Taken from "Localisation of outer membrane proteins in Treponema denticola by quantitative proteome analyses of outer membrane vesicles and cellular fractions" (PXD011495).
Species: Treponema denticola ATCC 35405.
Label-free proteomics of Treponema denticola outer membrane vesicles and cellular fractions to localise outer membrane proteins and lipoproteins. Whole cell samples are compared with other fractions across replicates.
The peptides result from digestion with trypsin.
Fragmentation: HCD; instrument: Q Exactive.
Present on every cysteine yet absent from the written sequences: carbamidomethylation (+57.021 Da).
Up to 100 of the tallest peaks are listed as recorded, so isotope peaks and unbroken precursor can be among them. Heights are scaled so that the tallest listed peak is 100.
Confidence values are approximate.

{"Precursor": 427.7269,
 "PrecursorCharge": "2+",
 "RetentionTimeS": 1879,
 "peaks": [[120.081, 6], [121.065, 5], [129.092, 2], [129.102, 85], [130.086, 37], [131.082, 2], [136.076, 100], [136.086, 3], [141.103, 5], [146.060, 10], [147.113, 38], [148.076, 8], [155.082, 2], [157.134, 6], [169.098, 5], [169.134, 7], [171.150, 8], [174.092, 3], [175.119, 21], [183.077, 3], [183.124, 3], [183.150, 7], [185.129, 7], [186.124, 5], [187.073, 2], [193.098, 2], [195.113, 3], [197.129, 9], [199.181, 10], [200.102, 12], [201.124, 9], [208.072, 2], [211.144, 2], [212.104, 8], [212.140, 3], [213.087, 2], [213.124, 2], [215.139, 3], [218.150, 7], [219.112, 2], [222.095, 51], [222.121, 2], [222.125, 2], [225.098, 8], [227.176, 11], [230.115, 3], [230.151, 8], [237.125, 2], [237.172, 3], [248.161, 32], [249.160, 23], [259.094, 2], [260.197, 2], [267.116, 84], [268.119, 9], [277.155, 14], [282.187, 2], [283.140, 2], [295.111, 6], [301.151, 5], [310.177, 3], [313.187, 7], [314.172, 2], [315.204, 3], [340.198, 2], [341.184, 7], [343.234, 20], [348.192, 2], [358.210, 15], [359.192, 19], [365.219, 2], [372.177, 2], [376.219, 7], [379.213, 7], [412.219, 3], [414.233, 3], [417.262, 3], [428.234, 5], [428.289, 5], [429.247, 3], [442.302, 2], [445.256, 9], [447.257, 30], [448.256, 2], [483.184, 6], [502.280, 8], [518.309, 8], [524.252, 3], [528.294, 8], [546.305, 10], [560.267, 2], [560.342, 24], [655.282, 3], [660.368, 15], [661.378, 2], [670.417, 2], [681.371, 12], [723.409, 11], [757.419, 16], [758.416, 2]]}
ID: MYLAQTK
Assignment confidence: 99%
Other contenders: -
PTMs: none
Molecular formula: C38H63N9O11S
Precursor error: +2.9 ppm
Matched intensity: 59%
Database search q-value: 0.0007
Taxon: Treponema denticola
Precursor neutral mass: 853.439 Da
Residues the ladder does not order: none
Peaks accounted for:
mz,ion
136.076,immonium Y
129.102,y1-H2O
267.116,a2
147.113,y1
130.086,y1-NH3
248.161,y2
447.257,y4
560.342,y5
249.160,int(YL-CO)
359.192,y3-NH3
358.210,y3-H2O
277.155,int(YL)
200.102,int(AQ)
723.409,y6
268.119,a2 isotope
212.104,int(QT-H2O)
230.151,y2-H2O
185.129,int(LA)
313.187,int(LAQ)
376.219,y3
295.111,b2
157.134,int(LA-CO)
301.151,int(AQT)
230.115,int(QT)
429.247,y4-H2O
348.192,int(YLA)
448.256,y4 isotope
283.140,int(AQT-H2O)
Apparently also in the isolation window: GKIDVPVK (2+, m/z 428.27): b2 186.124, y3 343.234, b4 414.233, y4 442.302, y6 670.417